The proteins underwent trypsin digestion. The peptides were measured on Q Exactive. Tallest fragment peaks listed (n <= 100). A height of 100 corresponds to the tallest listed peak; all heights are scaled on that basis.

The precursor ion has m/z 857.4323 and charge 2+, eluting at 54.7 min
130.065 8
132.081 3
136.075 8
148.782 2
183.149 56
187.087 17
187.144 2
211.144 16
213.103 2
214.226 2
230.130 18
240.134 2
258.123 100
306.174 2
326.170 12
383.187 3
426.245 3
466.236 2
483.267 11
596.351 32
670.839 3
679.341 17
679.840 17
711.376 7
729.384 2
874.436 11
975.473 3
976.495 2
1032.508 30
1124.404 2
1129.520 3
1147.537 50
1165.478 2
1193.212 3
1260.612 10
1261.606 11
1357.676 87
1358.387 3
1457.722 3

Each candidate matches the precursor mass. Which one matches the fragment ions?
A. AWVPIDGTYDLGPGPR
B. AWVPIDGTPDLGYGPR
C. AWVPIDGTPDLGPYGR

AWVPIDGTYDLGPGPR, candidate A.

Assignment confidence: 99%
Annotation: imm. Y = 136.075, internal-PI-CO = 183.149, internal-PI = 211.144, a2 = 230.130, b2 = 258.123, internal-PID = 326.170, y4 = 426.245, y5-NH3 = 466.236, y5 = 483.267, y6 = 596.351, y13 2+ = 679.341, y13 2+ isotope = 679.840, y7 = 711.376, y8 = 874.436, y10 = 1032.508, y11-H2O = 1129.520, y11 = 1147.537, y12 = 1260.612, y12 isotope = 1261.606, y13 = 1357.676